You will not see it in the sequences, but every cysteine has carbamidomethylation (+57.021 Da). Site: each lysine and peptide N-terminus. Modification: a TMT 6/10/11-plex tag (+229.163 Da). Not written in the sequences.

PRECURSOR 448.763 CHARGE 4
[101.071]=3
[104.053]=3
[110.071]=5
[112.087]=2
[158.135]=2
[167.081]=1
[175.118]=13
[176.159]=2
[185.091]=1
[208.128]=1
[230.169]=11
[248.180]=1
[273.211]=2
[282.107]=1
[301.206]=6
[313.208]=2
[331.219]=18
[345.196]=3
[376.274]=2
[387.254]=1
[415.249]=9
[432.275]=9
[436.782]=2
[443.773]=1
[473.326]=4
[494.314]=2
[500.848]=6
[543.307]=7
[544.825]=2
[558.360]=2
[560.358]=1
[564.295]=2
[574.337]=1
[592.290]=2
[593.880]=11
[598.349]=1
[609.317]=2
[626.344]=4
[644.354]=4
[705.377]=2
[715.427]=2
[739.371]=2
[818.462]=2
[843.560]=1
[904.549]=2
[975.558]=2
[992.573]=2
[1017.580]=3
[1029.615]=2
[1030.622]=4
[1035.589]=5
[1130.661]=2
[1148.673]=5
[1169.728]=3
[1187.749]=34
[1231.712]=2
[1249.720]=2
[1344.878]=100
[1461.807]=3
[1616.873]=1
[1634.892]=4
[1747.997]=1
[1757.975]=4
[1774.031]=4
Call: ANQTLMTKDRR [confident]
Molecular formula: C69[13C]8H136N22[15N]2O22S | Intensity explained: 33%
Matched peaks:
[101.071]=3 [imm(Q)]
[104.053]=3 [imm(M)]
[110.071]=5 [?]
[112.087]=2 [imm(R-NH3)]
[158.135]=2 [?]
[167.081]=1 [?]
[175.118]=13 [y1]
[176.159]=2 [?]
[185.091]=1 [?]
[208.128]=1 [?]
[230.169]=11 [intact tag]
[248.180]=1 [?]
[273.211]=2 [a1]
[282.107]=1 [?]
[301.206]=6 [b1]
[313.208]=2 [y2-H2O]
[331.219]=18 [y2]
[345.196]=3 [?]
[376.274]=2 [?]
[387.254]=1 [a2]
[415.249]=9 [b2]
[432.275]=9 [?]
[436.782]=2 [?]
[443.773]=1 [y5-H2O++]
[473.326]=4 [?]
[494.314]=2 [?]
[500.848]=6 [?]
[543.307]=7 [b3]
[544.825]=2 [?]
[558.360]=2 [?]
[560.358]=1 [?]
[564.295]=2 [?]
[574.337]=1 [internal TKD]
[592.290]=2 [?]
[593.880]=11 [?]
[598.349]=1 [?]
[609.317]=2 [?]
[626.344]=4 [b4-H2O]
[644.354]=4 [b4]
[705.377]=2 [internal MTKD]
[715.427]=2 [?]
[739.371]=2 [?]
[818.462]=2 [?]
[843.560]=1 [?]
[904.549]=2 [y5]
[975.558]=2 [?]
[992.573]=2 [?]
[1017.580]=3 [y6-H2O]
[1029.615]=2 [?]
[1030.622]=4 [?]
[1035.589]=5 [y6]
[1130.661]=2 [y7-H2O]
[1148.673]=5 [y7]
[1169.728]=3 [?]
[1187.749]=34 [?]
[1231.712]=2 [y8-H2O]
[1249.720]=2 [y8]
[1344.878]=100 [?]
[1461.807]=3 [b9]
[1616.873]=1 [?]
[1634.892]=4 [?]
[1747.997]=1 [?]
[1757.975]=4 [?]
[1774.031]=4 [?]

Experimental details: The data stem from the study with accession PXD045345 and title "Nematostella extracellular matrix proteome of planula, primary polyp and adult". The material is from Nematostella vectensis. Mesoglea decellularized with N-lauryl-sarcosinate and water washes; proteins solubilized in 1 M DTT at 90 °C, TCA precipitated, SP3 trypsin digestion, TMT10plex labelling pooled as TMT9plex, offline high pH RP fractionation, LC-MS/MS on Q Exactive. Sample details: material: decellularized mesoglea (extracellular matrix). Proteins were cut into peptides with trypsin. Note that the instrument was Q Exactive.